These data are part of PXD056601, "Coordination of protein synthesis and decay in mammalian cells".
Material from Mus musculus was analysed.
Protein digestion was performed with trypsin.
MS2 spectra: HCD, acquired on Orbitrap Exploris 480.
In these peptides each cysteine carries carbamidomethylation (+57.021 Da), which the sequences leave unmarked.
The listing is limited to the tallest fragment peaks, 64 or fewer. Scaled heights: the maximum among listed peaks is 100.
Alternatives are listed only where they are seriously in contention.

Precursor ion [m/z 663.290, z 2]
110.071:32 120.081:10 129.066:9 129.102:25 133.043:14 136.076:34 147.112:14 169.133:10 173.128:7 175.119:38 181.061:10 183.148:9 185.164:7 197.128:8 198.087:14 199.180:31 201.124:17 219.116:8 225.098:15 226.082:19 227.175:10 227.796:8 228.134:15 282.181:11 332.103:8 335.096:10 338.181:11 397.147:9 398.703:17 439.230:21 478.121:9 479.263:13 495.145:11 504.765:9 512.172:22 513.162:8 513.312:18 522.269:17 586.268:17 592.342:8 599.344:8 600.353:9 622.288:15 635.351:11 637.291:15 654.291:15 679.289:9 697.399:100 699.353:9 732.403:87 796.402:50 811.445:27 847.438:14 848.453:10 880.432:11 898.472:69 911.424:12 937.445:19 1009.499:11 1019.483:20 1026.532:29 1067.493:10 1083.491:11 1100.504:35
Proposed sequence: QNGDDPLM(+15.99)TYR (99%)
Elemental formula: C54H84N16O21S
Theoretical neutral mass: 1324.5718 Da
Explained intensity: 38%
Backbone bonds with an ion: 8 of 10
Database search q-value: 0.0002
Species: Mus musculus
Measured neutral mass: 1324.565 Da
Identified fragments: 732.403 -> y6-CH4SO, 796.402 -> y6, 175.119 -> y1, 136.076 -> imm. Y, 512.172 -> b5-H2O, 439.230 -> y3, 1019.483 -> y9-CH4SO, 226.082 -> b2-NH3, 522.269 -> y4-CH4SO, 398.703 -> y6(2+), 586.268 -> y4, 622.288 -> internal-PLM(+15.99)TY, 654.291 -> prec-H2O(2+), 225.098 -> b2-H2O, 911.424 -> y7, 338.181 -> y2, 1083.491 -> y9, 635.351 -> y5-CH4SO, 397.147 -> b4-H2O, 699.353 -> y5, 513.162 -> b5-NH3